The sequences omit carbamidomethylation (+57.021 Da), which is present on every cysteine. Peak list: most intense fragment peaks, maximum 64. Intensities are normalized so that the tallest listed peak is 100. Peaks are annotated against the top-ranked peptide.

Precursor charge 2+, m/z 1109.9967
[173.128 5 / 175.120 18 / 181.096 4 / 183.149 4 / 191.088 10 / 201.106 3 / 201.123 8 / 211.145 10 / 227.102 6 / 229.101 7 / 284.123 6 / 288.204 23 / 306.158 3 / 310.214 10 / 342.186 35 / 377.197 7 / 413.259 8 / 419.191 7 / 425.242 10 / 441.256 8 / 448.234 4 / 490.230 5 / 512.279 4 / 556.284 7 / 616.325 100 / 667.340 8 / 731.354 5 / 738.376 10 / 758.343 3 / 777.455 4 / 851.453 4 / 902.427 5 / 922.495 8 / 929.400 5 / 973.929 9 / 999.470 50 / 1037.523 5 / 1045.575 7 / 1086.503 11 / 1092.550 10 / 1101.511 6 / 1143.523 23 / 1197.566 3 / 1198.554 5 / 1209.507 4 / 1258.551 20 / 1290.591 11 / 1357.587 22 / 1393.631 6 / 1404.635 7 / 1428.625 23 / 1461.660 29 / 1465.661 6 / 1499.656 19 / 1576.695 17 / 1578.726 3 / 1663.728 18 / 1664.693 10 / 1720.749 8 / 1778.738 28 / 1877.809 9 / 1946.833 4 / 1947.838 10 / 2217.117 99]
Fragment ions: 175.120 y1+ +R | 306.158 y2+ +M | 377.197 y3+ +A | 448.234 y4+ +A | 616.325 y6+ +PA | 731.354 y7+ +D | 902.427 y9+ +GN | 999.470 y10+ +P | 1086.503 y11+ +S | 1143.523 y12+ +G | 1290.591 y13+ +F | 1404.635 y14+ +N | 1461.660 y15+ +G | 1576.695 y16+ +N(+0.98) | 1663.728 y17+ +S | 1778.738 y18+ +D | 1877.809 y19+ +V | 229.101 b2+ +MP | 342.186 b3+ +L | 441.256 b4+ +V | 556.284 b5+ +D | 758.343 b7+ +SN(+0.98) | 929.400 b9+ +GN | 1357.587 b14-NH3+ | 201.106 a2+ | 413.259 a4+ | 183.149 internal PL-CO | 211.145 internal PL | 284.123 internal DPA | 310.214 internal PLV | 425.242 internal PLVD
Sequence: MPLVDSN(+0.98)GNFGSPGNDPAAAMR
Estimated confidence: almost certain
Calculated monoisotopic mass: 2217.9783 Da
Precursor error: +0.2 ppm
Explained intensity: 57%
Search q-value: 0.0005
Protein: DNA gyrase subunit A (gyrA2, A0ABY3Z2N0)

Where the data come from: The biological source of the sample is Streptomyces rimosus subsp. rimosus. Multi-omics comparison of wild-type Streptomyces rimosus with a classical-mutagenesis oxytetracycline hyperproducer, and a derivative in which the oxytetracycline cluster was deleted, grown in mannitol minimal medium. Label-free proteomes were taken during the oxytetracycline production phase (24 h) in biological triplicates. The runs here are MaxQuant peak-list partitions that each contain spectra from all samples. The sample: material: cells. The protease here was trypsin. These spectra were measured on Q Exactive HF. Peaks come from MaxQuant's processed lists, in which most multiply charged fragments are given as 1+.